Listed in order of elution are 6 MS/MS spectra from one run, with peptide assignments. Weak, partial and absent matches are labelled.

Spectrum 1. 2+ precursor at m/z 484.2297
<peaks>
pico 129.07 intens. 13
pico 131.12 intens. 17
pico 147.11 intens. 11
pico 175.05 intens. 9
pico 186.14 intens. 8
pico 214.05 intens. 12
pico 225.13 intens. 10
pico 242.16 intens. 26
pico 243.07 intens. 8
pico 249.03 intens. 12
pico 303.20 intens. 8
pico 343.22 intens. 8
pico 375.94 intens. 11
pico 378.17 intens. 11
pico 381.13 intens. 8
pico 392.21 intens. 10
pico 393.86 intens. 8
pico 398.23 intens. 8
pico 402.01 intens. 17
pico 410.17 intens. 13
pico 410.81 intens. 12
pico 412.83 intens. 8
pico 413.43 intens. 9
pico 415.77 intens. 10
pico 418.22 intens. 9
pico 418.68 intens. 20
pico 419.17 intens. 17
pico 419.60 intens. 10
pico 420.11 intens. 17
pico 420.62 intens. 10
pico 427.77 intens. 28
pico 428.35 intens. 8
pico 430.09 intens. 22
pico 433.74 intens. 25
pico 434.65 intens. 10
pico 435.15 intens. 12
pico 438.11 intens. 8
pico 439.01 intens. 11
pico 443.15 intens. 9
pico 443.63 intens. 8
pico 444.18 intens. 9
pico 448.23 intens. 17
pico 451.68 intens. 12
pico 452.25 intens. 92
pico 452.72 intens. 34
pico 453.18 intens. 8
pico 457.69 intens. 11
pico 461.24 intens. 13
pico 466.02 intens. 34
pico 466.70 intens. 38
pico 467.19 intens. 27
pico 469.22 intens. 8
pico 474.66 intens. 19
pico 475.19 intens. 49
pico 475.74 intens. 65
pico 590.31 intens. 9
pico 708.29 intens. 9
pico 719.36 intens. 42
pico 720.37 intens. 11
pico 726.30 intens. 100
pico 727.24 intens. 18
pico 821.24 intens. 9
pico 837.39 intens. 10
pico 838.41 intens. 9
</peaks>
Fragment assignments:
| m/z | ion |
|---|---|
| 175.05 | y1 +R |
| 303.20 | y2 +K |
| 461.24 | y4 +AS |
| 590.31 | y5 +E |
| 719.36 | y6 +E |
| 433.74 | y7²⁺ +M[Oxidation] |
| 249.03 | b2 +TM[Oxidation] |
| 378.17 | b3 +E |
| 475.19 | prec-H2O²⁺ |
| 720.37 | y6 13C |
Interpretation: TM[Oxidation]EEASKR
Reliability: confident, 99%
Formula: C37H66N12O16S; Calculated monoisotopic mass: 966.4440 Da; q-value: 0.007; From protein: Glycylpeptide N-tetradecanoyltransferase 1 (Nmt1, O70310); Measured neutral mass: 966.445 Da; Stretches of unproven order: A5-S6

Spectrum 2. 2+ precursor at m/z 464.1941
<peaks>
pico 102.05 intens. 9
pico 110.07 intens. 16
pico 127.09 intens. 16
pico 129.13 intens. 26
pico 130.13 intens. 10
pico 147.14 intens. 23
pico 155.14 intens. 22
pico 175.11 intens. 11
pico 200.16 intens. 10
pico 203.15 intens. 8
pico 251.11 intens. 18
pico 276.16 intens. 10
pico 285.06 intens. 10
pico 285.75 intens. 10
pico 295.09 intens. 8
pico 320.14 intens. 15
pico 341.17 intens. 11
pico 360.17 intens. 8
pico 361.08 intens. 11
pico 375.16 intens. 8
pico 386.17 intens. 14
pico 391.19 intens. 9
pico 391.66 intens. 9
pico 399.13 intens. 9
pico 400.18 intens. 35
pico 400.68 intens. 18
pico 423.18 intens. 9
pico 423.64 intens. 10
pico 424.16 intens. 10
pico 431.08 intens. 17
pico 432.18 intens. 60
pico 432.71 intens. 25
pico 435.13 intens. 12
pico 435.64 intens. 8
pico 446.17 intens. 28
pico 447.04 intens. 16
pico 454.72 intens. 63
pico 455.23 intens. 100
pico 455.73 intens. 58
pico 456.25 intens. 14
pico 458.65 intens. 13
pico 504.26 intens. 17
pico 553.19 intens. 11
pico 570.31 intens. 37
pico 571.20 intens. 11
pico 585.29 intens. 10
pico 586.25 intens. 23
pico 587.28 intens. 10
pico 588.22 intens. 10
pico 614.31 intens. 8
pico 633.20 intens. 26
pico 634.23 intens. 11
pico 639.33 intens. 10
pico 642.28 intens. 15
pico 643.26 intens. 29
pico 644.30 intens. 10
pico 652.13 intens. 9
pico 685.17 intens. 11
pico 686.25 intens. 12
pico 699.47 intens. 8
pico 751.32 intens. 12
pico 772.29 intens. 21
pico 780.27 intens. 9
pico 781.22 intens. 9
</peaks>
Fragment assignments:
| m/z | ion |
|---|---|
| 147.14 | y1 +K |
| 276.16 | y2 +E |
| 375.16 | y3 +V |
| 504.26 | y4 +E |
| 633.20 | y5 +E |
| 780.27 | y6 +M[Oxidation] |
| 295.09 | b2 +M[Oxidation]M[Oxidation] |
| 424.16 | b3 +E |
| 553.19 | b4 +E |
| 652.13 | b5 +V |
| 781.22 | b6 +E |
| 129.13 | y1-H2O |
| 455.23 | prec-H2O²⁺ |
Interpretation: M[Oxidation]M[Oxidation]EEVEK
Reliability: confident, 99%
Formula: C36H62N8O16S2; Calculated monoisotopic mass: 926.3725 Da; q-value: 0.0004; From protein: DnaJ homolog subfamily C member 2 (Dnajc2, P54103); Measured neutral mass: 926.374 Da; Stretches of unproven order: none

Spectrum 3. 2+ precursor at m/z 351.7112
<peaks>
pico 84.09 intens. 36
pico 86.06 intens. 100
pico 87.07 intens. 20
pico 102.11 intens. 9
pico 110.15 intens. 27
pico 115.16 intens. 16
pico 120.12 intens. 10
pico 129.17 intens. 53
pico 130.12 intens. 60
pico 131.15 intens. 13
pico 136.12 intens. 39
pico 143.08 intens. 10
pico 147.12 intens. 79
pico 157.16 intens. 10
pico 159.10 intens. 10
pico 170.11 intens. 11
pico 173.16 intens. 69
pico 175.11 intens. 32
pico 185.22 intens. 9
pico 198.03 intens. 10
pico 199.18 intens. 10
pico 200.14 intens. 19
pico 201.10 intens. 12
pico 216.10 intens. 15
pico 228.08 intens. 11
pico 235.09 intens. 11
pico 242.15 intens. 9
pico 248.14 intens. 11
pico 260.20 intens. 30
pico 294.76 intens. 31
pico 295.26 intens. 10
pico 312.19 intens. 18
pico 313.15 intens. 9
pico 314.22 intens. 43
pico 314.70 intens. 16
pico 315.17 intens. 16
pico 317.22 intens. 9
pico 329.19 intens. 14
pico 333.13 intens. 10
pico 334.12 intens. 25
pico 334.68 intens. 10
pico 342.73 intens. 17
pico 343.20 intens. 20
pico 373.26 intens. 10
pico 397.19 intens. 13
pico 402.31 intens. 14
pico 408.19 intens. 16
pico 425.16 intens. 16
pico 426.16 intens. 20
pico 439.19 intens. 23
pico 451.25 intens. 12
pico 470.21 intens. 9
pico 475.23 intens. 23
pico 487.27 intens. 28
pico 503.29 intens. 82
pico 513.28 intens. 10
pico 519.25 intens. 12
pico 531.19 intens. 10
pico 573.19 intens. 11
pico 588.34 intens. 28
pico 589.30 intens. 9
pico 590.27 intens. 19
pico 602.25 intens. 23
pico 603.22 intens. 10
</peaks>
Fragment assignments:
| m/z | ion |
|---|---|
| 147.12 | y1 +K |
| 260.20 | y2 +I |
| 373.26 | y3 +I |
| 487.27 | y4 +N |
| 588.34 | y5 +T |
| 294.76 | y5²⁺ |
| 115.16 | b2 +GG |
| 216.10 | b3 +T |
| 129.17 | y1-H2O |
| 242.15 | y2-H2O |
| 198.03 | b3-H2O |
| 312.19 | b4-H2O |
| 425.16 | b5-H2O |
| 426.16 | b5-NH3 |
| 342.73 | prec-H2O²⁺ |
| 86.06 | L/I immonium |
| 589.30 | y5 13C |
Interpretation: GGTNIIK
Reliability: probable, 95%
Formula: C30H55N9O10; Calculated monoisotopic mass: 701.4072 Da; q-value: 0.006; From protein: Casein kinase II subunit alpha' (Csnk2a2, O54833); Measured neutral mass: 701.408 Da; Stretches of unproven order: none

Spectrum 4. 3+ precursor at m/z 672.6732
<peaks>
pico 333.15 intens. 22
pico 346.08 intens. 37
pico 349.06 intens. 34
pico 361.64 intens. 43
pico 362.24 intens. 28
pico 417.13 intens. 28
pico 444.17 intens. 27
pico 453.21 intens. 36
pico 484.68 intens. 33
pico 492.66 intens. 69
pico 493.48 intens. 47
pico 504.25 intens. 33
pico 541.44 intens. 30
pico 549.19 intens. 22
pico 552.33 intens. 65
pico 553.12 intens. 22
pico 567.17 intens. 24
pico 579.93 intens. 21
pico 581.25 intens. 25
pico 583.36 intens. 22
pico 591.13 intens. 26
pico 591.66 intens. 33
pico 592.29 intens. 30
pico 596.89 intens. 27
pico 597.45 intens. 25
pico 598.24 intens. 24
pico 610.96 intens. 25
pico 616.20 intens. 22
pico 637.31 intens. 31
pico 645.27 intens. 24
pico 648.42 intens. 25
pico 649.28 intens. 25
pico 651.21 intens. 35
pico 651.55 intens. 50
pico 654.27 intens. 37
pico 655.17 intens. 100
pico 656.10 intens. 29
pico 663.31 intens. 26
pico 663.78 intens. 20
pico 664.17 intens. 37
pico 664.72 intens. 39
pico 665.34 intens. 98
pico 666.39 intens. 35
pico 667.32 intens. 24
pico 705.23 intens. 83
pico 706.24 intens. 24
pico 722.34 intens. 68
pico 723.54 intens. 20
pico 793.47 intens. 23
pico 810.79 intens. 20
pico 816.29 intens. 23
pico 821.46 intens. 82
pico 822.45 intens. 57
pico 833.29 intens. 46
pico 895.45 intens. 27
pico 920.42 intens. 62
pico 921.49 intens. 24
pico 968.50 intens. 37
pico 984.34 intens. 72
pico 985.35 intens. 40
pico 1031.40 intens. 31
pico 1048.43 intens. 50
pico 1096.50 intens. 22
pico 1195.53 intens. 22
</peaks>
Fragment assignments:
| m/z | ion |
|---|---|
| 346.08 | y3 +GNR |
| 504.25 | y5 +SA |
| 591.13 | y6 +S |
| 705.23 | y7 +N |
| 833.29 | y8 +Q |
| 920.42 | y9 +S |
| 1048.43 | y10 +Q |
| 1195.53 | y11 +M[Oxidation] |
| 453.21 | b4 |
| 552.33 | b5 +V |
| 665.34 | b6 +I |
| 333.15 | b6²⁺ |
| 722.34 | b7 +G |
| 361.64 | b7²⁺ |
| 821.46 | b8 +V |
| 968.50 | b9 +M[Oxidation] |
| 484.68 | b9²⁺ |
| 1096.50 | b10 +Q |
| 549.19 | b10²⁺ |
| 592.29 | b11²⁺ +S |
| 816.29 | y8-NH3 |
| 583.36 | b11-H2O²⁺ |
| 793.47 | a8 |
| 417.13 | y4 or y8²⁺ |
| 666.39 | b6 13C |
| 706.24 | y7 13C |
| 723.54 | b7 13C |
Interpretation: RAPQVIGVM[Oxidation]QSQNSSAGNR
Reliability: confident, 99%
Formula: C80H138N30O29S; Calculated monoisotopic mass: 2014.9967 Da; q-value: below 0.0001; From protein: Cleavage and polyadenylation specificity factor subunit 4 (Cpsf4, Q8BQZ5); Measured neutral mass: 2014.998 Da; Stretches of unproven order: R1-Q4, S15-A16, G17-R19

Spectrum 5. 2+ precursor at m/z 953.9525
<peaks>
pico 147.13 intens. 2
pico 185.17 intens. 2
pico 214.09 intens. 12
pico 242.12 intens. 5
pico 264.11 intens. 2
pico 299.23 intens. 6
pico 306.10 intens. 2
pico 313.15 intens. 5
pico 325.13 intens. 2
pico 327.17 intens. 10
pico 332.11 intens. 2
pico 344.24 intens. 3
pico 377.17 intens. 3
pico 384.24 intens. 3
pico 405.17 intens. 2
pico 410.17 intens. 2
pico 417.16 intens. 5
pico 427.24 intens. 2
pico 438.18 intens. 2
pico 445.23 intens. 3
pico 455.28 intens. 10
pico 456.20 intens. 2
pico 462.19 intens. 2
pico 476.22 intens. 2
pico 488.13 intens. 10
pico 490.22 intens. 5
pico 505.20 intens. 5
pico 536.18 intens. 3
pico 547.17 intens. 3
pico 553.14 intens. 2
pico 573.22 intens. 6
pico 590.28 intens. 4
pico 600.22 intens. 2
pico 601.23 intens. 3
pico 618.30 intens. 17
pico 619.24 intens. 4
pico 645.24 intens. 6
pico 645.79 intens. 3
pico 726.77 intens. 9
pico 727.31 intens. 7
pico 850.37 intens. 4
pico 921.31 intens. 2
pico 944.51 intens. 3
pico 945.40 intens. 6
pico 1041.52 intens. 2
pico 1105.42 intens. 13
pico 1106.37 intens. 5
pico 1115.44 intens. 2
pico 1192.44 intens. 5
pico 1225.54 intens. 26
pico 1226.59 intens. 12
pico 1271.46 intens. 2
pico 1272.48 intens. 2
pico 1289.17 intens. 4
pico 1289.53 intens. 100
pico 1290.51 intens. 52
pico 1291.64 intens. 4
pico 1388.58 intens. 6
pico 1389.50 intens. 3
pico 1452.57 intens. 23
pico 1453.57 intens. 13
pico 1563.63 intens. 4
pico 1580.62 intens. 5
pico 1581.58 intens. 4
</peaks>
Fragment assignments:
| m/z | ion |
|---|---|
| 536.18 | y4 |
| 850.37 | y7 +AQD |
| 921.31 | y8 +A |
| 1105.42 | y10 +PS |
| 553.14 | y10²⁺ |
| 1192.44 | y11 +S |
| 1289.53 | y12 +P |
| 645.24 | y12²⁺ |
| 1452.57 | y13 +Y |
| 726.77 | y13²⁺ |
| 1580.62 | y14 +Q |
| 214.09 | b3 +AAA |
| 327.17 | b4 +L |
| 455.28 | b5 +Q |
| 618.30 | b6 +Y |
| 1271.46 | y12-H2O |
| 1272.48 | y12-NH3 |
| 1563.63 | y14-NH3 |
| 438.18 | b5-NH3 |
| 600.22 | b6-H2O |
| 601.23 | b6-NH3 |
| 299.23 | a4 |
| 427.24 | a5 |
| 590.28 | a6 |
| 456.20 | b5 13C |
| 619.24 | b6 13C |
| 1106.37 | y10 13C |
| 1290.51 | y12 13C |
| 1453.57 | y13 13C |
| 1581.58 | y14 13C |
Interpretation: AAALQYPSPSAAQDM[Oxidation]VDR
Reliability: confident, 99%
Formula: C80H127N23O29S; Calculated monoisotopic mass: 1905.8891 Da; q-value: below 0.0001; From protein: Breast cancer anti-estrogen resistance protein 1 (Bcar1, Q61140); Measured neutral mass: 1905.890 Da; Stretches of unproven order: P9-S10, A12-D14, M15-R18

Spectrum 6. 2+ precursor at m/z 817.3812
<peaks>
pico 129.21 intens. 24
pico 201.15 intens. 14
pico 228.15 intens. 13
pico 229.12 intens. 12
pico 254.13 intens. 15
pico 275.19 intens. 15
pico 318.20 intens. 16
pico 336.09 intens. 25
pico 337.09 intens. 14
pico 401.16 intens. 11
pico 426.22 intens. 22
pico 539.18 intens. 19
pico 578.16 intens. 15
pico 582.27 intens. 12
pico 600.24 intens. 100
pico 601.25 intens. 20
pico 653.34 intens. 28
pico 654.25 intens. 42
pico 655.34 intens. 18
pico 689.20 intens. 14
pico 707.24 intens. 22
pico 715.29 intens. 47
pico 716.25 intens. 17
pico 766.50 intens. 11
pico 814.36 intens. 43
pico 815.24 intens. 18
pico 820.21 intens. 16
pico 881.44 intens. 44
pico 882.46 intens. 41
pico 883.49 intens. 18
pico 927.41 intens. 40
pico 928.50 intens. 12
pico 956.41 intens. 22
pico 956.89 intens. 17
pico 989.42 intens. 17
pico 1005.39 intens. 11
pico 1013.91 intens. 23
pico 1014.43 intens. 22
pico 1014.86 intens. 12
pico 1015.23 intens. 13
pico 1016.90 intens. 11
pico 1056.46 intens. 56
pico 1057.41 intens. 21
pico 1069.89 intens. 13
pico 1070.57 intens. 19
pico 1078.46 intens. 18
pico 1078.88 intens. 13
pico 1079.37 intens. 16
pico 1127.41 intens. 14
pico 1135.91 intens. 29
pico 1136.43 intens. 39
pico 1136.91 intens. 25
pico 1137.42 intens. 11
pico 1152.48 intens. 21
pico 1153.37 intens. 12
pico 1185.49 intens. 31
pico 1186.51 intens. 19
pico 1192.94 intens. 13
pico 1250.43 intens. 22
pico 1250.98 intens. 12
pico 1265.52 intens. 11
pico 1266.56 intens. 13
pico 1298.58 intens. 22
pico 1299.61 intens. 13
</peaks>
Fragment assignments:
| m/z | ion |
|---|---|
| 600.24 | y5 |
| 715.29 | y6 +D |
| 814.36 | y7 +V |
| 927.41 | y8 +I |
| 1056.46 | y9 +E |
| 1185.49 | y10 +E |
| 1298.58 | y11 +L |
| 336.09 | b3 +MGM[Oxidation] |
| 578.16 | b5 +LE |
| 707.24 | b6 +E |
| 820.21 | b7 +I |
| 582.27 | y5-H2O |
| 689.20 | b6-H2O |
| 601.25 | y5 13C |
| 716.25 | y6 13C |
| 815.24 | y7 13C |
| 928.50 | y8 13C |
| 1057.41 | y9 13C |
| 1186.51 | y10 13C |
| 1299.61 | y11 13C |
Interpretation: MGM[Oxidation]LEEIVDPEAQR
Reliability: likely, 80%
Runners-up: M[Oxidation]GMLEEIVDPEAQR - unlikely, 20%
The fragments leave the site open.
From protein: Cholesterol side-chain cleavage enzyme, mitochondrial (Cyp11a1, Q9QZ82); Measured neutral mass: 1632.748 Da

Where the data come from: The sample was taken from Mus musculus. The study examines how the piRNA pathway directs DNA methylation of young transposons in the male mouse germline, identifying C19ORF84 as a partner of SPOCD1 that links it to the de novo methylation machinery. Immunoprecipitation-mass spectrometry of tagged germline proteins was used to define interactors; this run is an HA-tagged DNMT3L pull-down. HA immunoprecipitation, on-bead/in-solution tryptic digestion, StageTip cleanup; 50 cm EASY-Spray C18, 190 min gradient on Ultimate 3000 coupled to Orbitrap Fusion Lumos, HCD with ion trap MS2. Protein cleavage by trypsin. Tandem mass spectra were obtained on Orbitrap Fusion Lumos by means of HCD fragmentation. Expect fragment mass errors of up to 0.5 m/z.